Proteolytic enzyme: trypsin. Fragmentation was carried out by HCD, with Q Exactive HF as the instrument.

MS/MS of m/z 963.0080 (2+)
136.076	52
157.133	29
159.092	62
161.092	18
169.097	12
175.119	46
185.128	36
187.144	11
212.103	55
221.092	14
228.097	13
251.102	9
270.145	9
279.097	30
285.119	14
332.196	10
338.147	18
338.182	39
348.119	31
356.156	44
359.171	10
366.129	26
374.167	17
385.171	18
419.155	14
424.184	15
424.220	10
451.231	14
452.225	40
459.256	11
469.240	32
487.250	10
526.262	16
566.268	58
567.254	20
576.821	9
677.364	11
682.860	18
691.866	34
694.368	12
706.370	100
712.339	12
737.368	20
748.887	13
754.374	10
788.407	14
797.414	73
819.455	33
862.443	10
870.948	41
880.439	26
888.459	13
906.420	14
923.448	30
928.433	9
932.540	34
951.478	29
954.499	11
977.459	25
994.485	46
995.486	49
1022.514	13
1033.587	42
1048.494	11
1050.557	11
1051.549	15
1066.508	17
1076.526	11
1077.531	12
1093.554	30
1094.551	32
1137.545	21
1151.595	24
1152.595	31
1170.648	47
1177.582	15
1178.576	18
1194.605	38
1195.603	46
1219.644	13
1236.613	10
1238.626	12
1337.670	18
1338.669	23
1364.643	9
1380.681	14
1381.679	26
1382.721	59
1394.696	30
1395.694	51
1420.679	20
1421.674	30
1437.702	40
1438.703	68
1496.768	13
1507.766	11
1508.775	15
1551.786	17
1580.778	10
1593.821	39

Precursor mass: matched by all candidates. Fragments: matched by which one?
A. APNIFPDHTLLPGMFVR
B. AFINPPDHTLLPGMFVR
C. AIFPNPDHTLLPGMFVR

Select C (AIFPNPDHTLLPGMFVR).

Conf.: 99%
What each peak is: 175.119 y1 +R | 706.370 y6 | 819.455 y7 +L | 932.540 y8 +L | 1033.587 y9 +T | 1170.648 y10 +H | 1382.721 y12 +PD | 691.866 y12^2 | 1496.768 y13 +N | 748.887 y13^2 | 1593.821 y14 +P | 797.414 y14^2 | 870.948 y15^2 +F | 185.128 b2 +AI | 332.196 b3 +F | 1219.644 b11 | 576.821 y10-H2O^2 | 682.860 y12-H2O^2 | 788.407 y14-H2O^2 | 526.262 b5-NH3 | 737.368 b7-H2O | 157.133 a2 | 954.499 prec-NH3^2 | 359.171 int. FPN | 424.184 int. PNPD | 677.364 int. PDHTLL